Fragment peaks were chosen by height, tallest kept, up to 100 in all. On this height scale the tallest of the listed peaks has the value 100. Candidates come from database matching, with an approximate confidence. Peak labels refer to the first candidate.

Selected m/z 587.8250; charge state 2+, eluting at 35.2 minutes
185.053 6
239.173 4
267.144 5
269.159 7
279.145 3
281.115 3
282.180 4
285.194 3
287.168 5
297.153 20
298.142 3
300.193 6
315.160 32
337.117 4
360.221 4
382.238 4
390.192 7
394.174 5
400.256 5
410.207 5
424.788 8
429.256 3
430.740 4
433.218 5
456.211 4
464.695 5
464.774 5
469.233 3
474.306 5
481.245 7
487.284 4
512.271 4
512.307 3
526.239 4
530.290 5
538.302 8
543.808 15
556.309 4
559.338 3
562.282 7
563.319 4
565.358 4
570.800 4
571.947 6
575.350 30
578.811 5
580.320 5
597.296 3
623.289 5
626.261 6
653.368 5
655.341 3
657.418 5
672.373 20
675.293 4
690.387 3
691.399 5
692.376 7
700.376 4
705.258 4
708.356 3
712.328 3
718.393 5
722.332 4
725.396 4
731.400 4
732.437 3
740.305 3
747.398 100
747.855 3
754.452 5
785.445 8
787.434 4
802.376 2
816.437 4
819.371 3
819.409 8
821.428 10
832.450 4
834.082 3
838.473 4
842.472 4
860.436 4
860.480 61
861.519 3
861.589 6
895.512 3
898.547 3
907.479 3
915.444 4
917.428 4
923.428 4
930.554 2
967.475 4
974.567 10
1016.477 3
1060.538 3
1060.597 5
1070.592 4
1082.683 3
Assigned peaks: 474.306 y4 | 575.350 y5 +T | 690.387 y6 +D | 747.398 y7 +G | 860.480 y8 +L | 430.740 y8^2 | 487.284 y9^2 +L | 1060.597 y10 +S | 315.160 b3 +NSL | 672.373 y6-H2O | 842.472 y8-H2O | 185.053 b2-NH3 | 297.153 b3-H2O | 298.142 b3-NH3 | 287.168 a3 | 578.811 p-H2O^2 | 282.180 int. SLV-H2O | 300.193 int. SLV
Possible peptides: {"NSLLGDTSLVR": 0.99}
PTMs: none
Elemental formula: C49H87N15O18
Precursor mass error: +0.1 ppm
Cleavages seen: 7 of 10
Protein: TonB-dependent receptor (CCNA_02910, A0A0H3CBS1)
Location: 461-471
Observed mass: 1173.635 Da

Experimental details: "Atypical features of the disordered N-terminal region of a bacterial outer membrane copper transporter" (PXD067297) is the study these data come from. This sample is of Caulobacter vibrioides NA1000 origin. The sample: strain: NA1000; medium: PYE. The proteins were cleaved with trypsin. MS instrument: timsTOF Pro.